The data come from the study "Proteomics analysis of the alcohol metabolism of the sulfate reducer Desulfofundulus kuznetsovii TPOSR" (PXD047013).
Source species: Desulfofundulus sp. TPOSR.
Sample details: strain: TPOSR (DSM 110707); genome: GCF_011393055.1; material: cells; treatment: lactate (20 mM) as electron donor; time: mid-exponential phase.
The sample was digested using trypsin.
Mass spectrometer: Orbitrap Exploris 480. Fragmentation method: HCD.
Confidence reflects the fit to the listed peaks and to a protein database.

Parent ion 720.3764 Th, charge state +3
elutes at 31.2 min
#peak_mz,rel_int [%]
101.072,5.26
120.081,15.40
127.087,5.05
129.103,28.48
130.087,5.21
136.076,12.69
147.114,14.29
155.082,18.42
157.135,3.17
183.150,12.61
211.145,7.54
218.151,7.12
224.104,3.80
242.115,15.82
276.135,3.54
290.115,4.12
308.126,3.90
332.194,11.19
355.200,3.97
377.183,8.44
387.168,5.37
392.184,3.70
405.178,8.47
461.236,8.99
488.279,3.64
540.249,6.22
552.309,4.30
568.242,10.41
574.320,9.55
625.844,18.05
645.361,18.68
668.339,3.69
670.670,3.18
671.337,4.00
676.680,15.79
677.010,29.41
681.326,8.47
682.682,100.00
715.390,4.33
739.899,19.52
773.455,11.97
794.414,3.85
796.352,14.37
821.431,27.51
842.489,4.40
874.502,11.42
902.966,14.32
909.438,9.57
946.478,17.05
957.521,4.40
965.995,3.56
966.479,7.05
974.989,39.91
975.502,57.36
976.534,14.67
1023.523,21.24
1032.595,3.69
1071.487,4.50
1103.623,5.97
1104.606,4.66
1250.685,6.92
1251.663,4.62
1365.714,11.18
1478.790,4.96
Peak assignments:
  101.072 imm(Q)
  120.081 imm(F)
  127.087 internal-PG-CO
  129.103 y1-H2O
  130.087 y1-NH3
  136.076 imm(Y)
  147.114 y1
  155.082 internal-PG
  183.150 a2
  211.145 b2
  218.151 y2
  224.104 internal-PGS-H2O
  242.115 internal-PGS
  276.135 internal-FQ
  290.115 internal-GSY-H2O
  308.126 internal-GSY
  332.194 y3
  355.200 b4
  377.183 internal-FQT
  392.184 internal-YLD
  405.178 internal-PGSY
  461.236 y4
  488.279 y9^2
  552.309 y10^2
  568.242 internal-PGSYY
  574.320 y5
  625.844 y11^2
  645.361 y6
  681.326 b6
  682.682 y18^3
  739.899 y13^2
  773.455 y7
  794.414 b7
  821.431 y14^2
  874.502 y8
  902.966 y15^2
  909.438 b8
  946.478 y16^2
  965.995 y17-H2O^2
  966.479 y17-NH3^2
  974.989 y17^2
  1023.523 y18^2
  1103.623 y10
  1250.685 y11
  1365.714 y12
  1478.790 y13
Leading candidate: IPGSYYLDFQTTKAIENAK (very strong)
Modified residues: none
Molecular formula: C99H151N23O31
Monoisotopic mass: 2158.0946 Da
Error: +5.9 ppm
Cleavages seen: 18 of 18
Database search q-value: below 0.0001
Observed mass: 2158.107 Da
Stretches of unproven order: none